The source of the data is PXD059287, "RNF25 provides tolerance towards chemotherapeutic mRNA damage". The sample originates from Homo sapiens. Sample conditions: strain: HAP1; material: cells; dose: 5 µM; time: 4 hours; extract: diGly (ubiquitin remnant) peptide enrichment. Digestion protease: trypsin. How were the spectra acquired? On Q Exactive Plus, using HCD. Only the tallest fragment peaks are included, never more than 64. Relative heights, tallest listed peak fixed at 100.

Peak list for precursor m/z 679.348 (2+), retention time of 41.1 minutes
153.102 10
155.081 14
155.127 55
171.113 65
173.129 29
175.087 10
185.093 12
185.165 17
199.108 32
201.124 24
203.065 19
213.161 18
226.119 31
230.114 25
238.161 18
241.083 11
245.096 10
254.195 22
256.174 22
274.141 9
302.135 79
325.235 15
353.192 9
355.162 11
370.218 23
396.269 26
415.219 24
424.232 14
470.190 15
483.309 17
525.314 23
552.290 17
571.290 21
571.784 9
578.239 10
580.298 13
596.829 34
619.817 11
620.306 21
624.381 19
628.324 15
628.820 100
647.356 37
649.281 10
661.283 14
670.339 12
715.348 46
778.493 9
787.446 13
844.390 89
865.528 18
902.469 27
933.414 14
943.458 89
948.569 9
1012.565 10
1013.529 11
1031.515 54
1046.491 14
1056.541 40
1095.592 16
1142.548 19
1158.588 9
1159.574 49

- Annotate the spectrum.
  y1 +K(+8) 155.127 | y2 +V 254.195 | y3 +A 325.235 | y4 +A 396.269 | y5 +E 525.314 | y6 +V 624.381 | y7 +Y 787.446 | y8 +D 902.469 | y9 +E 1031.515 | y10 +Q 1159.574 | y11²⁺ +P 628.820 | b2 +TP 199.108 | y10-NH3 1142.548 | y10-H2O²⁺ 571.290 | y10-NH3²⁺ 571.784 | y11-H2O²⁺ 619.817 | y11-NH3²⁺ 620.306 | a2 171.113 | parent-H2O²⁺ 670.339 | internal PQE 355.162 | internal PQED 470.190

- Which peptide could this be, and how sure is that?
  {"TPQEDYVEAAVK(+8)": "90%"}

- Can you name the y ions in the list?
  y1, y2, y3, y4, y5, y6, y7, y8, y9, y10 and y11.